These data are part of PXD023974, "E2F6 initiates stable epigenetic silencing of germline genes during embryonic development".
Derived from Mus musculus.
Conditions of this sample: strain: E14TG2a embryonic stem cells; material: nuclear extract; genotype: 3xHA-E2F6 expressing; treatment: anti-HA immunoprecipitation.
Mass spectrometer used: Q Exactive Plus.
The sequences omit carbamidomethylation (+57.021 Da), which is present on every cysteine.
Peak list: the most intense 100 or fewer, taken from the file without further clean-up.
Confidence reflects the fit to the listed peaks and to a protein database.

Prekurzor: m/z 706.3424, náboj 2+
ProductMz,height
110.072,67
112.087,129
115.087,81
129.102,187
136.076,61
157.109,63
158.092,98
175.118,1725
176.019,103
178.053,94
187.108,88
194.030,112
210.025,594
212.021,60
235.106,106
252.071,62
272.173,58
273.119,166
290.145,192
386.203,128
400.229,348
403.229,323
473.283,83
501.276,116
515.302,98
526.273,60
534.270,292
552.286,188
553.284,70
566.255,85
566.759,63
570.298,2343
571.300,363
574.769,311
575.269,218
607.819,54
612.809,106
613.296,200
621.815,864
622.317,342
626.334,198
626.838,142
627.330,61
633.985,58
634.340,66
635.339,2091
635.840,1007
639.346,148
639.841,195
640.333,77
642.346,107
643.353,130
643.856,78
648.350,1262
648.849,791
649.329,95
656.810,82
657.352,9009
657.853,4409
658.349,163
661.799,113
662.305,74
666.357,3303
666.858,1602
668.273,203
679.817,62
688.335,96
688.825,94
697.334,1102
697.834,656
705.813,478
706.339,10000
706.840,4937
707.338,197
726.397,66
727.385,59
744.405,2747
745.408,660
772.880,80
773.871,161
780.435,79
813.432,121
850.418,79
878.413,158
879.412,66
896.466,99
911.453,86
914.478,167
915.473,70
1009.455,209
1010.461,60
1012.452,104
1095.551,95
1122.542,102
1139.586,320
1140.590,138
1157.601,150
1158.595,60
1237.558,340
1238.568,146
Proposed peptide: VSGRTS(ph)PLMLDR - secure, 99%
Explained intensity: 72% | Bonds covered: 9 of 11 | Species: Mus musculus | Measured neutral mass: 1410.670 Da | Order taken from the database: G3-R4, P7-L8
Annotated peaks:
imm. R-NH3	112.09
y1-H2O	157.11
y1-NH3	158.09
y1	175.12
b2	187.11
y2-NH3	273.12
y2	290.15
y3-NH3	386.20
b4	400.23
y3	403.23
a5	473.28
b5	501.28
y4	534.27
b6-H3PO4	570.30
b6-H3PO4 13C	571.30
y11-H3PO4²⁺	607.82
y10²⁺	613.30
y11²⁺	656.81
parent-H3PO4²⁺	657.35
parent-H3PO4²⁺ 13C	657.85
parent-H3PO4²⁺ 13C2	658.35
b6	668.27
parent-H2O²⁺	697.33
parent-H2O²⁺ 13C	697.83
parent²⁺	706.34
parent²⁺ 13C	706.84
parent²⁺ 13C2	707.34
y6-H2O	726.40
y6-NH3	727.39
y6	744.41
y6 13C	745.41
b8-H3PO4	780.44
y7-H3PO4	813.43
a8	850.42
b8	878.41
b8 13C	879.41
y8-H3PO4	914.48
y8-H3PO4 13C	915.47
b9	1009.46
b9 13C	1010.46
y8	1012.45
b10	1122.54
b11-H3PO4	1139.59
b11-H3PO4 13C	1140.59
b11	1237.56
b11 13C	1238.57